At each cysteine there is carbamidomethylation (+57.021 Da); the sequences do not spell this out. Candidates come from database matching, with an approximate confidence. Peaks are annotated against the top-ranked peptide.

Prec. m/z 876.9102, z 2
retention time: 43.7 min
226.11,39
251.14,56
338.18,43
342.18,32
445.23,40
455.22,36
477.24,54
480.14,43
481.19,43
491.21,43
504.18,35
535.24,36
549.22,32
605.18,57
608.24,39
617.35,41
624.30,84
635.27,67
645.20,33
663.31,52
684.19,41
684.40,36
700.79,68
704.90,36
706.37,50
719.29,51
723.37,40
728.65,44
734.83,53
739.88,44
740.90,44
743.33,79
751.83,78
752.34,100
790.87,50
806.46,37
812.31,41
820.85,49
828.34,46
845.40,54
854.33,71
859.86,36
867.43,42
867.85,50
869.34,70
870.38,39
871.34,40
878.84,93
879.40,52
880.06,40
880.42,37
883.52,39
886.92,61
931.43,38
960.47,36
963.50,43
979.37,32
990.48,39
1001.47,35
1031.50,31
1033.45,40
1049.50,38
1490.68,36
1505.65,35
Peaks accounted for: b2 = 251.14, y2 = 338.18, b4 = 477.24, b5 = 624.30, b6 = 723.37, y12++ = 751.83, y12++ 13C = 752.34
Best hit: IHPEFVSETYPDYR
Confidence: 45%
Runners-up: something else (confidence 55%)
Measured neutral mass: 1751.806 Da

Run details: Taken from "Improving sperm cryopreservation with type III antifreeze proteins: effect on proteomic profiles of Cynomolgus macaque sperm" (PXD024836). The sample: organism: Macaca fascicularis; material: sperm. Digestion of the proteins employed trypsin. Which instrument? timsTOF Pro.